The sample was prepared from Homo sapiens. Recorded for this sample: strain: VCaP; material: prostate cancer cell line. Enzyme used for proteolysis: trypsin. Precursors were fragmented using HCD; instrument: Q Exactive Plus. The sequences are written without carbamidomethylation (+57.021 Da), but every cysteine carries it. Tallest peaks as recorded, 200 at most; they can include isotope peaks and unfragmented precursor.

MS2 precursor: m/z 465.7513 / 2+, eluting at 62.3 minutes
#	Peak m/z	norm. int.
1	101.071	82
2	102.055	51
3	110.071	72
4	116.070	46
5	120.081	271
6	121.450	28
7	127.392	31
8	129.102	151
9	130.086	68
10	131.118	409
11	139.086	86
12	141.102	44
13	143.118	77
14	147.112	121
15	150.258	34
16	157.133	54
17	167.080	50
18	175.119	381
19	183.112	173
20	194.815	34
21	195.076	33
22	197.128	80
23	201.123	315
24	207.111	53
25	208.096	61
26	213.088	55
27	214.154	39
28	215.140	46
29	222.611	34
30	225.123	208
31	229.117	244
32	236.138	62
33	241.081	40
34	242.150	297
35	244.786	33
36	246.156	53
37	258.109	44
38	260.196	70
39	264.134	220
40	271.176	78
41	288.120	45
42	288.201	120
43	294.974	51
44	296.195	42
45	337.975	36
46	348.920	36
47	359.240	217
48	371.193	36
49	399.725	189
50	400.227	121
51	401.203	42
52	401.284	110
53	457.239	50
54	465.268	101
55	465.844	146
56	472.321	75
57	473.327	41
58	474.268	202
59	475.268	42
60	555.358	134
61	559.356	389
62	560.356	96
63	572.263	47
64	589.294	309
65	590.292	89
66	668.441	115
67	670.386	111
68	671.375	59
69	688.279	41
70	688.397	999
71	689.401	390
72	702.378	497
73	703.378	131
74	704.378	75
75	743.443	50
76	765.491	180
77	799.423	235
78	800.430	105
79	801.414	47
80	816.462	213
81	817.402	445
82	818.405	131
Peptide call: LDLN[Deamidated]DLAR
Confidence in the match: 90%
Elemental formula: C39H67N11O15
Explained intensity: 30%
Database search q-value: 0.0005
From protein: Secretagogin (SCGN, O76038)
Location: 169-176
Organism: Homo sapiens
Observed mass: 929.488 Da
Annotated peaks: y(1) (175.119), a(2) (201.123), b(2) (229.117), y(2) (246.156), y(3) (359.240), prec-NH3^2 (457.239), y(4) (474.268), y(4)+i (475.268), b(5) (572.263), y(5) (589.294), y(5)+i (590.292), y(6) (702.378), y(6)+i (703.378), y(6)+2i (704.378), y(7) (817.402), y(7)+i (818.405)